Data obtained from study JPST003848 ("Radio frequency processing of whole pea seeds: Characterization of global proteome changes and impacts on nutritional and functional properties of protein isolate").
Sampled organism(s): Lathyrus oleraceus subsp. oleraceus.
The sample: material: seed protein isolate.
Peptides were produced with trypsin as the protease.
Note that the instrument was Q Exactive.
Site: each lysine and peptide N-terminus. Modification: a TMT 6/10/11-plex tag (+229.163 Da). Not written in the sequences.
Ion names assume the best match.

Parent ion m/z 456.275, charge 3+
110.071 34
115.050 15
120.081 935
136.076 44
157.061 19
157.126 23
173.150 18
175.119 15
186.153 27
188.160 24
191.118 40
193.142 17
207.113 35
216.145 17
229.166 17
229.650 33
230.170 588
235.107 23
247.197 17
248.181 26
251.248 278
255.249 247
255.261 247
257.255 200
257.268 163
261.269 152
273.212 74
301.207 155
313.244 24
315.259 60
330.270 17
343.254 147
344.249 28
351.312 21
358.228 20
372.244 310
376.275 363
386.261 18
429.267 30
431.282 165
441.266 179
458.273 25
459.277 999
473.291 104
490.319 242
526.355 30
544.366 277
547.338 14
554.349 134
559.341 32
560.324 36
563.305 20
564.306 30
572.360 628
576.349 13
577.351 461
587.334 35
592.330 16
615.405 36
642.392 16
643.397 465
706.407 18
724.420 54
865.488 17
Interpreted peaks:
y1 +K 376.28
y2 +N 490.32
y3 +S 577.35
y4 +F 724.42
b1 +A 301.21
b2 +A 372.24
b3 +S 459.28
b4 +I 572.36
b5 +A 643.40
y2-NH3 473.29
y3-H2O 559.34
y3-NH3 560.32
y4-H2O 706.41
b3-H2O 441.27
b4-H2O 554.35
a1 273.21
a2 344.25
a3 431.28
a4 544.37
a5 615.41
int(FS-CO) 207.11
int(FS) 235.11
Imm-F 120.08
intact tag 230.17
Possible sequences:
#1 AASIAFSNK - almost certain
Mods: only the fixed ones
Elemental formula: C56[13C]8H105N13[15N]2O17
Calculated mass: 1365.8022 Da
Backbone bonds with an ion: 8 of 8
Species: Pisum sativum
Precursor neutral mass: 1365.803 Da